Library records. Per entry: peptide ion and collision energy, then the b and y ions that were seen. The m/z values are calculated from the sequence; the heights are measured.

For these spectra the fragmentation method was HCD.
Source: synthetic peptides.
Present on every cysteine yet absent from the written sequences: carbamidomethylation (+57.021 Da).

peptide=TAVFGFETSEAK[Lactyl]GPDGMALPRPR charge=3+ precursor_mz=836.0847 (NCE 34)
173.092	0.946 (b2)
175.119	0.780 (y1)
272.160	0.370 (b3)
583.809	0.194 (y11++)
719.385	0.359 (y13++)
827.422	0.462 (y15++)
877.946	0.357 (y16++)
897.509	0.527 (y8)
1016.002	0.390 (y18++)
1044.513	0.889 (y19++)
1118.041	1.000 (b21++)
1118.047	1.000 (y20++)

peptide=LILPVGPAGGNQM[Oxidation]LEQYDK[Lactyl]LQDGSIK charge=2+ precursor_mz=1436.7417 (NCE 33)
227.175	0.587 (b2)
260.197	0.181 (y2)
340.259	0.239 (b3)
347.229	0.193 (y3)
404.250	1.000 (y4)
519.277	0.413 (y5)
647.336	0.459 (y6)
760.420	0.310 (y7)
960.536	0.566 (y8)
1075.563	0.415 (y9)
1140.544	0.337 (y20++)
1169.055	0.241 (y21++)
1235.120	0.312 (b22++)
1238.626	0.514 (y10)
1267.116	0.299 (y23++)
1366.685	0.309 (y11)
1495.728	0.269 (y12)

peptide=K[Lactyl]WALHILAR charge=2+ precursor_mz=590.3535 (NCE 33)
175.119	0.183 (y1)
246.156	0.083 (y2)
305.195	0.066 (y5++)
359.240	0.136 (y3)
361.737	0.028 (y6++)
387.203	0.223 (b2)
397.256	0.076 (y7++)
458.240	0.312 (b3)
472.324	0.211 (y4)
490.295	0.123 (y8++)
571.324	0.043 (b4)
609.383	0.445 (y5)
708.383	0.068 (b5)
722.467	0.326 (y6)
793.504	1.000 (y7)
821.467	0.044 (b6)
979.584	0.318 (y8)